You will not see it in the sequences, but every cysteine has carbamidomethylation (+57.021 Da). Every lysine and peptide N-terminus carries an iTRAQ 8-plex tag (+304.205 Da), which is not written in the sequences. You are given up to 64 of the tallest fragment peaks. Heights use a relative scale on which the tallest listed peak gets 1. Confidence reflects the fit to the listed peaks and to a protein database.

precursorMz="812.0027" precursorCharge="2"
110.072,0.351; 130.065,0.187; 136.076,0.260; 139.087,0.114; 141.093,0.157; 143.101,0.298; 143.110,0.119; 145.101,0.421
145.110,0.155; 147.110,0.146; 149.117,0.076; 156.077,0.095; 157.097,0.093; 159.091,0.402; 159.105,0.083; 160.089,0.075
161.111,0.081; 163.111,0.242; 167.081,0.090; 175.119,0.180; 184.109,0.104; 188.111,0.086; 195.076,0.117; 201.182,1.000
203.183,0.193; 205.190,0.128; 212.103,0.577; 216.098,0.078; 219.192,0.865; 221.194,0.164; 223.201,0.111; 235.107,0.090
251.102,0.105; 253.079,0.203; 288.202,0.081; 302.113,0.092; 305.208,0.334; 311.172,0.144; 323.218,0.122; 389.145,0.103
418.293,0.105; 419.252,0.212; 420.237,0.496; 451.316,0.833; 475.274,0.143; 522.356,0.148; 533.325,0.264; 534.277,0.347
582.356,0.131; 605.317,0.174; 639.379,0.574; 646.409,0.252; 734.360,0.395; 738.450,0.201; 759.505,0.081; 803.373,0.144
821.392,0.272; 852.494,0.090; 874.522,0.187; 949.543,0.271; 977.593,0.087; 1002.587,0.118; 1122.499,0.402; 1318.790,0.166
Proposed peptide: DLILDQVAK (99%)
Precursor mass error: +2.7 ppm
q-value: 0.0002
Interpreted peaks: b1 = 420.24 | y1 = 451.32 | y2 = 522.36 | b2 = 533.33 | b3 = 646.41 | b5 = 874.52 | y6 = 977.59 | b6 = 1002.59

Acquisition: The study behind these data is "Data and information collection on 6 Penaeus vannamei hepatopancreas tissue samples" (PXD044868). Sample species: Penaeus vannamei. Experimental condition: material: hepatopancreas; treatment: white spot syndrome virus infection; time: 12 h post infection. Protease used: trypsin. The mass spectrometer used for acquisition was Q Exactive HF.